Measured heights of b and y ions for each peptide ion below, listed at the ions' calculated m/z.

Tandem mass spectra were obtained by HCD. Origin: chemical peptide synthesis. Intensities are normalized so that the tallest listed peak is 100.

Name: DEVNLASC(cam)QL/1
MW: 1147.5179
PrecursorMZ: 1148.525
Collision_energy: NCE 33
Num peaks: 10
245.077 100 b2
260.160 40 y2
344.145 77 b3
420.191 41 y3
458.188 65 b4
507.223 14 y4
571.272 84 b5
642.309 22 b6
729.341 11 b7
904.456 17 y8

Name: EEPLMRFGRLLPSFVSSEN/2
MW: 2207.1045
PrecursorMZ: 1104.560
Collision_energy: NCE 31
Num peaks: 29
133.061 3 y1
259.092 8 b2
262.103 4 y2
349.135 3 y3
356.145 2 b3
436.167 6 y4
535.236 5 y5
671.869 5 b11^2
682.304 2 y6
756.371 8 b6
763.911 4 b13^2
804.928 2 y14^2
837.445 5 b14^2
866.389 33 y8
870.448 3 y15^2
886.979 6 b15^2
903.439 2 b7
930.495 6 b16^2
974.011 8 b17^2
975.517 100 y17^2
979.473 4 y9
1038.533 40 b18^2
1040.038 37 y18^2
1092.557 2 y10
1116.562 4 b9
1248.658 2 y11
1305.680 4 y12
1342.730 5 b11
1452.748 5 y13

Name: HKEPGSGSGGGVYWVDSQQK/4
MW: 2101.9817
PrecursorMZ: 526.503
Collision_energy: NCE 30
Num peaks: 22
147.113 12 y1
266.161 2 b2
275.171 7 y2
352.682 2 y6^2
395.204 2 b3
403.230 3 y3
445.722 7 y7^2
467.218 19 b14^3
476.218 50 b11^2
490.262 28 y4
525.752 90 b12^2
527.254 11 y8^2
605.289 100 y5
607.283 83 b13^2
636.310 3 b6
700.323 23 b14^2
704.357 79 y6
890.437 31 y7
951.428 14 b11
1050.496 14 b12
1053.500 6 y8
1213.560 5 b13

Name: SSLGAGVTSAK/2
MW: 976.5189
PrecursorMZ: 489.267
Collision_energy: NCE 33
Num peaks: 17
147.113 6 y1
175.071 18 b2
218.150 6 y2
288.155 2 b3
305.182 16 y3
317.182 1 y7^2
345.177 4 b4
402.235 4 y9^2
406.230 27 y4
416.214 2 b5
473.235 2 b6
505.298 5 y5
562.320 32 y6
633.357 23 y7
690.378 100 y8
803.462 19 y9
890.494 1 y10

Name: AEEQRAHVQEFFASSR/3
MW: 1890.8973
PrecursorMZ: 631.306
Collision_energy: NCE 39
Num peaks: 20
175.119 100 y1
201.087 50 b2
262.151 21 y2
349.183 16 y3
411.696 77 b7^2
420.220 64 y4
461.230 13 b8^2
525.260 30 b9^2
567.289 82 y5
589.781 14 b10^2
614.289 42 b5
685.326 56 b6
714.357 73 y6
781.895 18 y13^2
822.385 84 b7
843.400 69 y7
846.416 23 y14^2
921.454 20 b8
971.458 65 y8
1070.526 28 y9

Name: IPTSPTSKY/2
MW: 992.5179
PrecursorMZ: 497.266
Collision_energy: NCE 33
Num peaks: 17
182.081 24 y1
211.144 19 b2
298.158 8 y5^2
310.176 15 y2
312.192 5 b3
341.674 2 y6^2
397.208 22 y3
399.224 5 b4
440.724 100 y8^2
498.256 5 y4
595.309 54 y5
597.324 2 b6
682.341 45 y6
684.356 2 b7
783.388 50 y7
812.451 3 b8
880.441 32 y8

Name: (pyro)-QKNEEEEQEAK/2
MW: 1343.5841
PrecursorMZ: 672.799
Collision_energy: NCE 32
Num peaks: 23
147.113 57 y1
218.150 87 y2
240.134 100 b2
347.193 43 y3
354.177 37 b3
435.677 2 b7^2
475.251 33 y4
483.220 39 b4
499.707 1 b8^2
553.236 2 y9^2
564.228 4 b9^2
604.294 44 y5
612.262 25 b5
617.283 5 y10^2
733.336 63 y6
741.305 15 b6
862.379 66 y7
870.348 12 b7
991.421 41 y8
998.406 10 b8
1105.464 46 y9
1127.449 14 b9
1198.486 9 b10

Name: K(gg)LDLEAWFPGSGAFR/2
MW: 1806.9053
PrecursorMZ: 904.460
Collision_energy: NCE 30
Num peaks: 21
175.119 4 y1
322.187 2 y2
356.229 13 b2
393.224 1 y3
450.246 4 y4
471.256 17 b3
537.278 2 y5
584.340 11 b4
594.299 5 y6
691.352 100 y7
713.383 17 b5
784.420 16 b6
838.421 54 y8
970.499 14 b7
1024.500 38 y9
1095.537 44 y10
1117.568 19 b8
1224.580 25 y11
1337.664 12 y12
1452.691 24 y13
1565.775 4 y14

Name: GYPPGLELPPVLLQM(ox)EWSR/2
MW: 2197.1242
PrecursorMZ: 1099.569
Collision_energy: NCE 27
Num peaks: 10
318.145 1 b3
585.303 2 b6
686.358 2 y11^2
714.346 3 b7
827.430 16 b8
965.451 1 y7
989.527 100 y17^2
1078.535 1 y8
1371.709 16 y11
1484.793 2 y12

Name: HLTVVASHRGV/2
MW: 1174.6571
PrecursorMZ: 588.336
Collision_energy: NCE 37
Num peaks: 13
118.086 1 y1
251.150 98 b2
331.209 4 y3
352.198 11 b3
363.206 2 y7^2
468.268 4 y4
550.335 2 b5
555.300 10 y5
626.337 24 y6
725.405 29 y7
824.474 23 y8
925.521 100 y9
1038.605 26 y10